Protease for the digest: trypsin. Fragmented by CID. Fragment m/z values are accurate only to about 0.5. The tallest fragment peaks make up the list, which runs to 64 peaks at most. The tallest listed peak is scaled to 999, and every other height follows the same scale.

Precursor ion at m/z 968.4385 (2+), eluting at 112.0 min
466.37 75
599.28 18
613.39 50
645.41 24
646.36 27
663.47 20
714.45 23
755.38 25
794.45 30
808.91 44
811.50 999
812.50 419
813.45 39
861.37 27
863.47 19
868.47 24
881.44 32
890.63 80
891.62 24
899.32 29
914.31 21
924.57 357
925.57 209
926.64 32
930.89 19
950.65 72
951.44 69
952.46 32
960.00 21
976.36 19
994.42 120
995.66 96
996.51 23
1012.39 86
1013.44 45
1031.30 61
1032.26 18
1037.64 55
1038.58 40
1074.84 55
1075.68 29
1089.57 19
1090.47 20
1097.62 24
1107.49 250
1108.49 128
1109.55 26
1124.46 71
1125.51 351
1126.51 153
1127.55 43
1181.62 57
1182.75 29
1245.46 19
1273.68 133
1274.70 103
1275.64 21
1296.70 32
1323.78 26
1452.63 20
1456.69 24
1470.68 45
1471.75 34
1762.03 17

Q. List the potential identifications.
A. GVYC(+57.02)C(+57.02)DGSILPTFYQR (confidence 99%)

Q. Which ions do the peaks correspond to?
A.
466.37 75 y3
599.28 18 ?
613.39 50 y4
645.41 24 ?
646.36 27 ?
663.47 20 ?
714.45 23 y5
755.38 25 b6
794.45 30 ?
808.91 44 y13^2
811.50 999 y6
812.50 419 y6 M+1
813.45 39 ?
861.37 27 ?
863.47 19 ?
868.47 24 ?
881.44 32 ?
890.63 80 y14^2
891.62 24 ?
899.32 29 b8
914.31 21 ?
924.57 357 y7
925.57 209 y7 M+1
926.64 32 ?
930.89 19 ?
950.65 72 ?
951.44 69 ?
952.46 32 ?
960.00 21 ?
976.36 19 ?
994.42 120 b9-H2O
995.66 96 ?
996.51 23 ?
1012.39 86 b9
1013.44 45 b9 M+1
1031.30 61 ?
1032.26 18 ?
1037.64 55 y8
1038.58 40 y8 M+1
1074.84 55 ?
1075.68 29 ?
1089.57 19 ?
1090.47 20 ?
1097.62 24 a10
1107.49 250 b10-H2O
1108.49 128 b10-H2O M+1
1109.55 26 ?
1124.46 71 ?
1125.51 351 b10
1126.51 153 b10 M+1
1127.55 43 ?
1181.62 57 y10
1182.75 29 y10 M+1
1245.46 19 ?
1273.68 133 ?
1274.70 103 ?
1275.64 21 ?
1296.70 32 y11
1323.78 26 ?
1452.63 20 b13-H2O
1456.69 24 y12
1470.68 45 b13
1471.75 34 b13 M+1
1762.03 17 ?

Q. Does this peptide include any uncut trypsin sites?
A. No site was missed.